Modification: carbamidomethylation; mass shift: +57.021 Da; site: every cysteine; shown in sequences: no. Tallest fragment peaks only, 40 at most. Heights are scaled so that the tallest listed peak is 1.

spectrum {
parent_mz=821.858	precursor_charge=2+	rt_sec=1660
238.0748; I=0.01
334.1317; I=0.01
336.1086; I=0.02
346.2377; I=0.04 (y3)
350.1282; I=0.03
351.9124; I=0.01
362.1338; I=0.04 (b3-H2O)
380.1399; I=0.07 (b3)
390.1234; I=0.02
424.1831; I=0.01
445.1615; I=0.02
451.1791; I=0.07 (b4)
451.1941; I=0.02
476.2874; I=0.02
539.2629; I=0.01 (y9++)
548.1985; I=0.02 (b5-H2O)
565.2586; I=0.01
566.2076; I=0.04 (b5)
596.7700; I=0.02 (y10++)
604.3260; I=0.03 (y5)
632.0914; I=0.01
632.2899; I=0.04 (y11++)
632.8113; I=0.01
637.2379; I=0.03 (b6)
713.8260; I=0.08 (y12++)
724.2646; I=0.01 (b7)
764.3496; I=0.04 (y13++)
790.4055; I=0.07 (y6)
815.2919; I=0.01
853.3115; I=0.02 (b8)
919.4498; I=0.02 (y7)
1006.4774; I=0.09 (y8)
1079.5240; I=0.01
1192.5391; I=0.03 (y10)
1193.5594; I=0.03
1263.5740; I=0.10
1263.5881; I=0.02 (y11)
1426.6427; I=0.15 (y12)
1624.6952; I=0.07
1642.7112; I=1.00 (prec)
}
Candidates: {"DTYADASEWEEKAK": "firm"}
Molecular formula: C71H103N17O28 | Bond coverage: 10 of 13 | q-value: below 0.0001 | Observed mass: 1641.701 Da

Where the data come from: Protease for the digest: trypsin.